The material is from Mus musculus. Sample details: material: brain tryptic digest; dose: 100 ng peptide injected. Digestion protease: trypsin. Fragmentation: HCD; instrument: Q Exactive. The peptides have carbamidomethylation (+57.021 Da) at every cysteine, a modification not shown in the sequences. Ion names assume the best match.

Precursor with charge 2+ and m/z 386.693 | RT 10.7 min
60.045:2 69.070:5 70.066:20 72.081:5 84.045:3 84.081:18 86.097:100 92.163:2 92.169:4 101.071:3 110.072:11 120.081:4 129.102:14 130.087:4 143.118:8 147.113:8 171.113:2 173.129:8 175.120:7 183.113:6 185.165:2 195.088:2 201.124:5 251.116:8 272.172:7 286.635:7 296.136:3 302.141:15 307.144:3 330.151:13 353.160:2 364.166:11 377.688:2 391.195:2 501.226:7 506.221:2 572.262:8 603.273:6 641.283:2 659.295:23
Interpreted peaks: [(60.045, "S immonium"), (84.081, "K-NH3 immonium"), (86.097, "L/I immonium"), (110.072, "H immonium"), (129.102, "y1-H2O"), (130.087, "y1-NH3"), (147.113, "y1"), (173.129, "a2"), (183.113, "b2-H2O"), (195.088, "internal HG"), (201.124, "b2"), (251.116, "y4^2"), (286.635, "y5^2"), (296.136, "internal SAH"), (307.144, "y2"), (330.151, "y6^2"), (353.160, "internal SAHG"), (364.166, "y3"), (377.688, "p-H2O^2"), (501.226, "y4"), (572.262, "y5"), (641.283, "y6-H2O"), (659.295, "y6")]
Best match: ISAHGCK
Conf.: almost certain
Modified residues: only the fixed ones | Formula: C31H53N11O10S | Protein's organism: Mus musculus | Measured neutral mass: 771.371 Da | Order not shown by the fragments: none